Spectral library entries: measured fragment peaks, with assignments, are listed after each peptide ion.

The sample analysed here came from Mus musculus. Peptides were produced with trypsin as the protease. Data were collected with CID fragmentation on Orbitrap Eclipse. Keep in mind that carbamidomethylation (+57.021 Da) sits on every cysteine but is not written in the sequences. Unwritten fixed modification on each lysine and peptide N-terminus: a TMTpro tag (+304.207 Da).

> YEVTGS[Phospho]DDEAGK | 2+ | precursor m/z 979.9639
960.497 (999) 947.487 (851) 960.697 (738) 947.157 (681) 921.985 (653)
1705.840 (527) 960.297 (466) 955.456 (348) 823.452 (323) [y5+] 1699.823 (311)
597.322 (289) [b2+] 1038.512 (266) [b7-H3PO4+] 696.391 (256) [b3+] 1153.539 (256) [b8-H3PO4+] 708.424 (256) [y4+]
1165.572 (251) [y9-H3PO4+] 1064.522 (246) [y8-H3PO4+] 955.201 (220) 956.886 (205) 941.474 (205)
1264.640 (204) [y10-H3PO4+] 797.440 (185) [b4+] 579.380 (173) [y3+] 1393.683 (168) [y11-H3PO4+] 957.091 (163)
939.985 (157) 951.199 (147) 508.344 (146) [y2+] 1282.582 (142) [b9-H3PO4+] 950.954 (133)
451.321 (131) [y1+] 468.279 (131) [b1+] 956.688 (131) 915.973 (131) 808.968 (129)
960.092 (128) 938.480 (122) [y6+] 964.696 (122) 1353.621 (119) [b10-H3PO4+] 1251.522 (116) [b8+]
Confidence in the match: 99%